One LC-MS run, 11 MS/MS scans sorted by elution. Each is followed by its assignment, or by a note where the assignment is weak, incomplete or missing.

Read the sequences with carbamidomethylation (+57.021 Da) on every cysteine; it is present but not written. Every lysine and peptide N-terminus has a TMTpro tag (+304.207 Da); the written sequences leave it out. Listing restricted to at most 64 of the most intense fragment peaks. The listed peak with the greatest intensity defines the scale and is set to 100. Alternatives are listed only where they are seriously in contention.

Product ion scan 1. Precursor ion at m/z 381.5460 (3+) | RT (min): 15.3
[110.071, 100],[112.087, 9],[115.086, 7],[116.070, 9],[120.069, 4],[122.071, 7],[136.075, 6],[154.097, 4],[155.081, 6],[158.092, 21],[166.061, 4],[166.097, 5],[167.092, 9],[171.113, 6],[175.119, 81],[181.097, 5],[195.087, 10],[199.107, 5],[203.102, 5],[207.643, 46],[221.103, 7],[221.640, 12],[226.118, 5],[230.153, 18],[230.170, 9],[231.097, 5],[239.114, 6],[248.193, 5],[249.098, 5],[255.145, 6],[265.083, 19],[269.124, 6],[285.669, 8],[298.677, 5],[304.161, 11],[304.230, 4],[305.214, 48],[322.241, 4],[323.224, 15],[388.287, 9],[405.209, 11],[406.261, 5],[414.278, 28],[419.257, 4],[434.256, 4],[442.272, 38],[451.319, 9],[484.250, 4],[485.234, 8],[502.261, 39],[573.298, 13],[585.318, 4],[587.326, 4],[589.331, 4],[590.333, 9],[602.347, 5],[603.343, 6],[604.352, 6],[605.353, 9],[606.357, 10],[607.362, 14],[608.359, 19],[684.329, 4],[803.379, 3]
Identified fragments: 175.119 is y1; 304.161 is y2; 405.209 is y3; 502.261 is y4; 573.298 is y5; 442.272 is b1; 221.640 is b1++; 285.669 is b2++; 158.092 is y1-NH3; 484.250 is y4-H2O; 485.234 is y4-NH3; 684.329 is y6-NH3; 414.278 is a1; 171.113 is internal PT-CO; 181.097 is internal PT-H2O; 199.107 is internal PT; 203.102 is internal TE-CO; 231.097 is internal TE; 110.071 is immonium H; 112.087 is immonium R-NH3; 305.214 is intact tag
Candidate: HQAPTER [high]
Precursor mass error: -0.3 ppm; Backbone bonds with an ion: 6 of 6; Taxon: Mus musculus; Stretches of unproven order: none

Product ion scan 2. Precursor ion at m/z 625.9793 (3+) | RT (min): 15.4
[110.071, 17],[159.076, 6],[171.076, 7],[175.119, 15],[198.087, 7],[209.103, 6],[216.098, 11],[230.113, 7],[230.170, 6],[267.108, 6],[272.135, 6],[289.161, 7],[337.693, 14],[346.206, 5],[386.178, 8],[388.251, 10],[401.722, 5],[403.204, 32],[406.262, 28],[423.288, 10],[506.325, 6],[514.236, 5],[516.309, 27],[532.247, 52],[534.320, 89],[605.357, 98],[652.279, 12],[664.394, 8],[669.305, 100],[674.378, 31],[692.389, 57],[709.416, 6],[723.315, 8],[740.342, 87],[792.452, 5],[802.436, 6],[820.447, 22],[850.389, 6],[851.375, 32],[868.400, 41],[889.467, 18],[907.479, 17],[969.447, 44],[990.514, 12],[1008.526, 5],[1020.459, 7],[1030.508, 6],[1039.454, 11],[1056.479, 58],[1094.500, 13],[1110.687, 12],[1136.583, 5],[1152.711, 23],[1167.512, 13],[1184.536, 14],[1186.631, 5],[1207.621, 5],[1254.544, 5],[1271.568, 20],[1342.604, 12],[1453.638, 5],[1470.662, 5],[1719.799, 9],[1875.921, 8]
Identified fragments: 175.119 is y1; 289.161 is y2; 403.204 is y3; 532.247 is y4; 669.305 is y5; 740.342 is y6; 868.400 is y7; 969.447 is y8; 1056.479 is y9; 1184.536 is y10; 1271.568 is y11; 1342.604 is y12; 1470.662 is y13; 406.262 is b1; 534.320 is b2; 605.357 is b3; 692.389 is b4; 820.447 is b5; 907.479 is b6; 1008.526 is b7; 1136.583 is b8; 1207.621 is b9; 272.135 is y2-NH3; 386.178 is y3-NH3; 514.236 is y4-H2O; 652.279 is y5-NH3; 723.315 is y6-NH3; 850.389 is y7-H2O; 851.375 is y7-NH3; 1039.454 is y9-NH3; 1167.512 is y10-NH3; 1254.544 is y11-NH3; 1453.638 is y13-NH3; 516.309 is b2-H2O; 674.378 is b4-H2O; 802.436 is b5-H2O; 889.467 is b6-H2O; 990.514 is b7-H2O; 506.325 is a2; 664.394 is a4; 792.452 is a5; 1875.921 is p; 159.076 is internal AS; 198.087 is internal SQ-H2O; 209.103 is internal AH; 216.098 is internal SQ; 230.113 is internal TQ; 267.108 is internal HE; 110.071 is immonium H
Candidate: TQASQSTQAHENNR [high]
Precursor mass error: +0.3 ppm; Backbone bonds with an ion: 13 of 13; Taxon: Mus musculus; Stretches of unproven order: none

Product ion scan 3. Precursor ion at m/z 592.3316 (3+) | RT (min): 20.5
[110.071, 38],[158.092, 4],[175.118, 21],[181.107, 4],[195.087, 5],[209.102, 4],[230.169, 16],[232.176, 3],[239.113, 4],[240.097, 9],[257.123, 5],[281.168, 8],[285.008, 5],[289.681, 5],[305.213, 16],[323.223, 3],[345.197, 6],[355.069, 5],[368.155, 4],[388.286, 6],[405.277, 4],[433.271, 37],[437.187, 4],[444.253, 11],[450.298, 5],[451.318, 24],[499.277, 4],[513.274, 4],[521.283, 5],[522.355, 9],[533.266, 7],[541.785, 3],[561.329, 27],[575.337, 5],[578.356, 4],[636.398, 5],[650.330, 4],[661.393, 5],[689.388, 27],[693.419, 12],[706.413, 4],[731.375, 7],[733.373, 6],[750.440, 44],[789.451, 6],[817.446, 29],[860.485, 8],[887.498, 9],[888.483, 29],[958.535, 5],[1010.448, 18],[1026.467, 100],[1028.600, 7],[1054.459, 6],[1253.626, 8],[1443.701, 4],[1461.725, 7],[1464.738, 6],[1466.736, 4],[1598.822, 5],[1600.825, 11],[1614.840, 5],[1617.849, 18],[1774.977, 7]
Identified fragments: 451.318 is y1; 522.355 is y2; 636.398 is y3; 693.419 is y4; 750.440 is y5; 887.498 is y6; 444.253 is y6++; 958.535 is y7; 433.271 is b1; 561.329 is b2; 689.388 is b3; 817.446 is b4; 888.483 is b5; 513.274 is b6++; 541.785 is b7++; 1253.626 is b9; 533.266 is b7-NH3++; 405.277 is a1; 661.393 is a3; 789.451 is a4; 860.485 is a5; 1774.977 is p; 181.107 is internal AH-CO; 195.087 is internal HG; 209.102 is internal AH; 257.123 is internal QQ; 110.071 is immonium H; 305.213 is intact tag
Candidate: QQQQAHGGNAK [high]
Precursor mass error: -0.1 ppm; Backbone bonds with an ion: 10 of 10; Taxon: Mus musculus; Stretches of unproven order: none

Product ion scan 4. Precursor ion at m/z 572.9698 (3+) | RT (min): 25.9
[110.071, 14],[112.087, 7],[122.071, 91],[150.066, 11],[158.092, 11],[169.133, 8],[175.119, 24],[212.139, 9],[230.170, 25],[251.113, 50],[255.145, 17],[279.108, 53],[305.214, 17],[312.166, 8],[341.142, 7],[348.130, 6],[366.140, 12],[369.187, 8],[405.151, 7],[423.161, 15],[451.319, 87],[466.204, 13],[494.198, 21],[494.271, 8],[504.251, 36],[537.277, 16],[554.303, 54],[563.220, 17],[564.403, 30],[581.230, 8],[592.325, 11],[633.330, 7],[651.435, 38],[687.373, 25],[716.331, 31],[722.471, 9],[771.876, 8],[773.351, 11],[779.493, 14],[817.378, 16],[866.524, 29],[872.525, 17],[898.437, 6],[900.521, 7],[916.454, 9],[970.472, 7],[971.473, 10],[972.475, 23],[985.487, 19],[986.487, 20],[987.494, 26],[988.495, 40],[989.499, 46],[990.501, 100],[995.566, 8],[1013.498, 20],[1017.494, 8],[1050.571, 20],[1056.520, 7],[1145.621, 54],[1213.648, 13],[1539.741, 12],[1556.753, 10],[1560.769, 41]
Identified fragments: 175.119 is y1; 504.251 is y4; 716.331 is y6; 817.378 is y7; 916.454 is y8; 1013.498 is y9; 900.521 is b5; 1213.648 is b8; 158.092 is y1-NH3; 898.437 is y8-H2O; 687.373 is b3-NH3; 872.525 is a5; 112.087 is immonium R-NH3; 305.214 is intact tag
Candidate: RENPVTPDQNSR [fairly high]
Precursor mass error: +0.0 ppm; Backbone bonds with an ion: 6 of 11; Taxon: Mus musculus; Stretches of unproven order: R1-N3, P7-D8, Q9-S11

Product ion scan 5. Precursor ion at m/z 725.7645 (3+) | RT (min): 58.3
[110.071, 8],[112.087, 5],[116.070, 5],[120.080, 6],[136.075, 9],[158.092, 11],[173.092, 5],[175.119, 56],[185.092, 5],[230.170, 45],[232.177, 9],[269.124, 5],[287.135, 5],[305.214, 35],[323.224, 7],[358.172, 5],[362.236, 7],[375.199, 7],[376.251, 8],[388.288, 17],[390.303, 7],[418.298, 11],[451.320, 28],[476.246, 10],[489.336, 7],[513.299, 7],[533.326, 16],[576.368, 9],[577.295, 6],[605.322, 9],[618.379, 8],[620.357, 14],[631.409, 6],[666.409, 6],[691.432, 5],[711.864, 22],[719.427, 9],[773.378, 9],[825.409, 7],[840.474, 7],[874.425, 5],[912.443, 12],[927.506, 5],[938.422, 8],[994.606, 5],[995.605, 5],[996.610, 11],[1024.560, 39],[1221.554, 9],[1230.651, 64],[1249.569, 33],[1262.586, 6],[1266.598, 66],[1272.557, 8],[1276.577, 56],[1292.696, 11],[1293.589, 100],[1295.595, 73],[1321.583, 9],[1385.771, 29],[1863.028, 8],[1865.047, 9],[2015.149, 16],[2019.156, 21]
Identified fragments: 451.320 is y1; 666.409 is y3; 840.474 is y5; 927.506 is y6; 1024.560 is y7; 418.298 is b1; 533.326 is b2; 620.357 is b3; 719.427 is b4; 576.368 is b5++; 390.303 is a1; 691.432 is a4; 305.214 is intact tag
Candidate: IDSVKPSSSSQK [fairly high]
Precursor mass error: -0.5 ppm; Backbone bonds with an ion: 9 of 11; Taxon: Mus musculus; Stretches of unproven order: S10-Q11

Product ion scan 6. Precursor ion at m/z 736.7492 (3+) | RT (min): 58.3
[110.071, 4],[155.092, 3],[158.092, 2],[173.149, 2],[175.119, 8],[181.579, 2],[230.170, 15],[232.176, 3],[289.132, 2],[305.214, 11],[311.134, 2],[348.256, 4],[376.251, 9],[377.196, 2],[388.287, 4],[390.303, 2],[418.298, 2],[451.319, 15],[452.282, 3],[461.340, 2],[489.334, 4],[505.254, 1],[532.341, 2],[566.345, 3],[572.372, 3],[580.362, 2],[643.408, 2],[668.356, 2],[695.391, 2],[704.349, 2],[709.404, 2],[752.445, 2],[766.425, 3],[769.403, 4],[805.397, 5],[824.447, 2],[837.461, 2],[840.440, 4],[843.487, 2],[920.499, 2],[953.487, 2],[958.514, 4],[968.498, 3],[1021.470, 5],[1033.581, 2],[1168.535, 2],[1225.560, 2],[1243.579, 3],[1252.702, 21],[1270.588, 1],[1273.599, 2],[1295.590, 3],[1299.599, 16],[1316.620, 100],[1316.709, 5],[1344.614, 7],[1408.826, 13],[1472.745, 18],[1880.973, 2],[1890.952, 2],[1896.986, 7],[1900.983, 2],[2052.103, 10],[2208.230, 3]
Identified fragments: 451.319 is y1; 580.362 is y2; 709.404 is y3; 418.298 is b1; 532.341 is b2; 824.447 is b4; 953.487 is b5; 390.303 is a1; 2208.230 is p; 305.214 is intact tag
Candidate: LNYEENKEEK [fairly high]
Precursor mass error: +0.1 ppm; Backbone bonds with an ion: 7 of 9; Taxon: Mus musculus; Stretches of unproven order: Y3-E4, N6-K7

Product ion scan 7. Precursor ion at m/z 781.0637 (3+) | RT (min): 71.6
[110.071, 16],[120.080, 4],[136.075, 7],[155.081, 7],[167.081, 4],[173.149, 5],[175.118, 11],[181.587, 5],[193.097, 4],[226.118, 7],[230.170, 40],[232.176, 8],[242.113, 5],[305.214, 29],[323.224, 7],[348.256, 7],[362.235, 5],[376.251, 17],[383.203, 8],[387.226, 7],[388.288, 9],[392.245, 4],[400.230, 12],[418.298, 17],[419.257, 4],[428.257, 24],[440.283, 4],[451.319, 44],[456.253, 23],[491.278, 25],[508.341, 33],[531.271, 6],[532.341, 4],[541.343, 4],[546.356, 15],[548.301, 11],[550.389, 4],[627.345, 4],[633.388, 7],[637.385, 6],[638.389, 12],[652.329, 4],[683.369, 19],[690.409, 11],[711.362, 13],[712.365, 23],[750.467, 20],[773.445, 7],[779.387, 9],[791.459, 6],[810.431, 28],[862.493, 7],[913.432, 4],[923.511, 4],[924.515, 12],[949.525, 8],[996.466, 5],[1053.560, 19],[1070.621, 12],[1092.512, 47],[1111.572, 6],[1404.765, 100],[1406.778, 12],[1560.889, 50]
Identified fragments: 175.118 is y1; 400.230 is y3; 531.271 is y4; 779.387 is y6; 1092.512 is y9; 418.298 is b1; 546.356 is b2; 633.388 is b3; 690.409 is b4; 791.459 is b5; 862.493 is b6; 949.525 is b7; 383.203 is y3-NH3; 773.445 is b5-H2O; 120.080 is immonium F; 305.214 is intact tag
Candidate: LQSGTASATQPSETFMPQR [high]
Precursor mass error: -0.5 ppm; Backbone bonds with an ion: 12 of 18; Taxon: Mus musculus; Stretches of unproven order: A8-Q10, P11-E13, T14-F15, P17-Q18

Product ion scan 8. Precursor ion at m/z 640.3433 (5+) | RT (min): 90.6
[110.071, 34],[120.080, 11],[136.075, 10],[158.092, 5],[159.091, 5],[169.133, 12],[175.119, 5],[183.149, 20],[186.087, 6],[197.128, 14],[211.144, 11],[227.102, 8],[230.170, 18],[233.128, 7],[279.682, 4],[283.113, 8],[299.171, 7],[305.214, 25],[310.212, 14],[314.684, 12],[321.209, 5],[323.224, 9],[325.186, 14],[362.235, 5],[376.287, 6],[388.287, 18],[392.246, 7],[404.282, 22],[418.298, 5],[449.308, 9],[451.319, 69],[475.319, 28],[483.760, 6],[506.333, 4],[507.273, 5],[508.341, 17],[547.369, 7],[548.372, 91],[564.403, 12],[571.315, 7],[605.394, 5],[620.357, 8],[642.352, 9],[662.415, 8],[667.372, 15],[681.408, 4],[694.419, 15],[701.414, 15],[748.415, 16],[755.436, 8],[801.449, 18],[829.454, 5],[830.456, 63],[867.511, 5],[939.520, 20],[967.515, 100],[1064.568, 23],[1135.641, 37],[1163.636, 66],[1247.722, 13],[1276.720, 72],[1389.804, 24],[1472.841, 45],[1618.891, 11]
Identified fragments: 451.319 is y1; 564.403 is y2; 362.235 is b1; 667.372 is b4; 547.369 is y2-NH3; 120.080 is immonium F; 136.075 is immonium Y; 305.214 is intact tag
Candidate: GFTGIDSDYEKPETPECVLK [low]

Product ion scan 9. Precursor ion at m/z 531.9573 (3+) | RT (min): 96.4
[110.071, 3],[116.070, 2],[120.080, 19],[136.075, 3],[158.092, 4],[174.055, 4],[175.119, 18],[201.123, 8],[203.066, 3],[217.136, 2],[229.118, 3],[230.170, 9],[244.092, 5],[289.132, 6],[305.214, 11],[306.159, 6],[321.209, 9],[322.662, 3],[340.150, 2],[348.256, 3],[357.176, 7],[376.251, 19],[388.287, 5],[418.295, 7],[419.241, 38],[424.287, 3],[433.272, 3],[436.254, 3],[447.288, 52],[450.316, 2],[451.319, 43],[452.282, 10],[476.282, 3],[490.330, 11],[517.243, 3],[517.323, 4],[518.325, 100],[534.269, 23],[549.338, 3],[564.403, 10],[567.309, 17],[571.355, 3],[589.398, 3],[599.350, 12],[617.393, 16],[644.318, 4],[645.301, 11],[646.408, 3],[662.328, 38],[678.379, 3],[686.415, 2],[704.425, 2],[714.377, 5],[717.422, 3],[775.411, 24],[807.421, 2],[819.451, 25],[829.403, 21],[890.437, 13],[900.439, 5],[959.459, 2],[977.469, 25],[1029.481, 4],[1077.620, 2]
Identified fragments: 175.119 is y1; 306.159 is y2; 419.241 is y3; 534.269 is y4; 662.328 is y5; 775.411 is y6; 890.437 is y7; 977.469 is y8; 376.251 is b1; 447.288 is b2; 518.325 is b3; 617.393 is b4; 704.425 is b5; 819.451 is b6; 158.092 is y1-NH3; 289.132 is y2-NH3; 517.243 is y4-NH3; 644.318 is y5-H2O; 645.301 is y5-NH3; 322.662 is y5-H2O++; 959.459 is y8-H2O; 686.415 is b5-H2O; 348.256 is a1; 490.330 is a3; 589.398 is a4; 201.123 is internal DI-CO; 203.066 is internal SD; 229.118 is internal DI; 244.092 is internal QD; 357.176 is internal DIQ; 305.214 is intact tag
Candidate: AAAVSDIQDLMR [high]
Precursor mass error: -1.0 ppm; Backbone bonds with an ion: 11 of 11; Taxon: Mus musculus; Stretches of unproven order: none

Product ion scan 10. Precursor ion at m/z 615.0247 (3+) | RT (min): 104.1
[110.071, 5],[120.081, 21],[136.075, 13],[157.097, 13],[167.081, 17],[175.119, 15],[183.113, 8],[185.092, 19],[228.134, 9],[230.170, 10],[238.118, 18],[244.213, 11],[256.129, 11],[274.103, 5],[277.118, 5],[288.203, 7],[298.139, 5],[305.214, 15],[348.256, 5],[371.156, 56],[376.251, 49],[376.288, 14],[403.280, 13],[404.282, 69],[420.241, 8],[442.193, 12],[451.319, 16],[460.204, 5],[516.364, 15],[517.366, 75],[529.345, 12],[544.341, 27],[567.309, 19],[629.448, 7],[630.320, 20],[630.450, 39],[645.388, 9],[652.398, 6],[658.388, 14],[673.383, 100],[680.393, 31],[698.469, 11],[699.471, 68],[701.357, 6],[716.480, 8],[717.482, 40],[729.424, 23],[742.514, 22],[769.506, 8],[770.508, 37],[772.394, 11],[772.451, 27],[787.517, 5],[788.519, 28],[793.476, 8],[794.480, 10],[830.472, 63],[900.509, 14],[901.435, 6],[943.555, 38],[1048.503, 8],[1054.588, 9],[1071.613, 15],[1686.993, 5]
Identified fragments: 175.119 is y1; 288.203 is y2; 529.345 is y4; 658.388 is y5; 729.424 is y6; 830.472 is y7; 943.555 is y8; 1071.613 is y9; 376.251 is b1; 544.341 is b3; 673.383 is b4; 772.451 is b5; 900.509 is b6; 1054.588 is y9-NH3; 348.256 is a1; 645.388 is a4; 298.139 is internal PAE; 305.214 is intact tag
Candidate: APAEVQITAEQLLR [high]
Precursor mass error: -0.7 ppm; Backbone bonds with an ion: 11 of 13; Taxon: Mus musculus; Stretches of unproven order: P2-A3, Q11-L12

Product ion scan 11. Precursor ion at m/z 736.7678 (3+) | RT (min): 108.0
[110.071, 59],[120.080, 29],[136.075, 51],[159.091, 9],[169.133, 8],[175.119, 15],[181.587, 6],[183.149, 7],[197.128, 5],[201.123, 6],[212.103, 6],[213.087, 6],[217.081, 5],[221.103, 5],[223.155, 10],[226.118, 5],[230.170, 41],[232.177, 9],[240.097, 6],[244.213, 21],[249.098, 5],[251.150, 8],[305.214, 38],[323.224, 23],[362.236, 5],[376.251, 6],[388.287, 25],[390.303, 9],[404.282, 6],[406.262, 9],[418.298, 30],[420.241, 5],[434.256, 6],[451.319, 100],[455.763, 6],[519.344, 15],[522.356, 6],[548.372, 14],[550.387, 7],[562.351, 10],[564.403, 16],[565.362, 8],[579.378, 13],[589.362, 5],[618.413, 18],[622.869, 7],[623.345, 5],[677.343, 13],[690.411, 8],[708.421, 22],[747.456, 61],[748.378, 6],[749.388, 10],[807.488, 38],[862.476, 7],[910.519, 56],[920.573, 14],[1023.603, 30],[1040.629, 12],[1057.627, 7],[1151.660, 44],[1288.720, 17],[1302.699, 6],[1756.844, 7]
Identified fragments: 451.319 is y1; 579.378 is y2; 708.421 is y3; 807.488 is y4; 920.573 is y5; 1057.627 is y6; 418.298 is b1; 519.344 is b2; 618.413 is b3; 747.456 is b4; 910.519 is b5; 1023.603 is b6; 1151.660 is b7; 1288.720 is b8; 562.351 is y2-NH3; 690.411 is y3-H2O; 390.303 is a1; 201.123 is internal TV; 223.155 is internal HI-CO; 251.150 is internal HI; 110.071 is immonium H; 136.075 is immonium Y; 305.214 is intact tag
Candidate: ITVEYLQHIVEQK [high]
Precursor mass error: +0.2 ppm; Backbone bonds with an ion: 12 of 12; Stretches of unproven order: none

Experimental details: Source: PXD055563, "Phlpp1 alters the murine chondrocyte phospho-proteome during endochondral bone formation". The biological material was derived from Mus musculus. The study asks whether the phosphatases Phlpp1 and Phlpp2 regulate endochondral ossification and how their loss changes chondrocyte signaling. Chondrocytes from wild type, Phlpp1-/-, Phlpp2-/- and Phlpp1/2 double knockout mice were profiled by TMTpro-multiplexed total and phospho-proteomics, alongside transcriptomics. Conditions of this sample: material: chondrocytes; extract: total protein (unenriched); fraction: 02. The proteins had been digested by trypsin. MS/MS acquired on Orbitrap Fusion Lumos.